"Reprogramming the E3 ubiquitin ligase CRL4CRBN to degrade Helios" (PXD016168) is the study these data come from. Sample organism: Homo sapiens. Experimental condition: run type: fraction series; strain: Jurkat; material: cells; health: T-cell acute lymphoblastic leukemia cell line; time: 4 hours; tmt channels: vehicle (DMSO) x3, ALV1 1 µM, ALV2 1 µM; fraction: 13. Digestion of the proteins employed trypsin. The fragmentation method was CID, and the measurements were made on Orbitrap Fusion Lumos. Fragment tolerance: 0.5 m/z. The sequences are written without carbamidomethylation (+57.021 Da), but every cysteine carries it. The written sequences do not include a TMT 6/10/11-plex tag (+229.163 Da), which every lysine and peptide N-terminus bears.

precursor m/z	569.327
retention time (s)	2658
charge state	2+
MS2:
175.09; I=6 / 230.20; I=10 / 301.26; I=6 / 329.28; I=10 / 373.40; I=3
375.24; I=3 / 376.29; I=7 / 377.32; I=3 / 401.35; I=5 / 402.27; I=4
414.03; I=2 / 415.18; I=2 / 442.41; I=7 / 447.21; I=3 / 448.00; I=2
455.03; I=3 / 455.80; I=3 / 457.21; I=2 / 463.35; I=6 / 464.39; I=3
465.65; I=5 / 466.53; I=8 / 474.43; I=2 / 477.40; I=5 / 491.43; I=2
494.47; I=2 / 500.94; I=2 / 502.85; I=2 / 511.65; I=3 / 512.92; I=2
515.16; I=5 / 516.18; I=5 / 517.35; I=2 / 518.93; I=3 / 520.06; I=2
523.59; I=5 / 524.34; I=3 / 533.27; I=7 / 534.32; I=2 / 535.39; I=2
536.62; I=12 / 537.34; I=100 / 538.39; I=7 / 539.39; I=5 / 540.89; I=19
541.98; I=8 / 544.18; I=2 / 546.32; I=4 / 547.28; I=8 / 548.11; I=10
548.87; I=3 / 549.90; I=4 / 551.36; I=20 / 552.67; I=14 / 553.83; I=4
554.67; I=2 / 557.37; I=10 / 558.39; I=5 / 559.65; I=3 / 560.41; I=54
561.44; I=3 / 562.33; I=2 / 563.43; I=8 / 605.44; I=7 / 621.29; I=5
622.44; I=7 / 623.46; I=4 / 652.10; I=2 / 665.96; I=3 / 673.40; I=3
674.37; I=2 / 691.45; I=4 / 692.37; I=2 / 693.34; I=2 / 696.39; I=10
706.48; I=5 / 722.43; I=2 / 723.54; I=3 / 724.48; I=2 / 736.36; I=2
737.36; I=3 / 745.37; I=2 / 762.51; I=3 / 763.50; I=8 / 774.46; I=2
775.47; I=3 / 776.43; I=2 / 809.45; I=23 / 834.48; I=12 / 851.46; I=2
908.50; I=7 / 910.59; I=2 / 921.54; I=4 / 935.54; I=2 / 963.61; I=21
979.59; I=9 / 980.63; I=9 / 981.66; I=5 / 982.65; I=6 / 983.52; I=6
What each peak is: 175.09 y_1 +R, 375.24 y_3 +AE, 533.27 y_5 +TG, 696.39 y_6 +Y, 809.45 y_7 +L, 329.28 b_1 +V, 442.41 b_2 +L, 605.44 b_3 +Y, 706.48 b_4 +T, 763.50 b_5 +G, 834.48 b_6 +A, 963.61 b_7 +E, 301.26 a_1, 560.41 precursor-H2O(2+), 534.32 y_5 13C
Likeliest peptide: VLYTGAER - 99%
Mods: only the fixed ones; Elemental formula: C48[13C]4H85N12[15N]O15; Calculated mass: 1136.6393 Da; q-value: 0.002; Taxon: Homo sapiens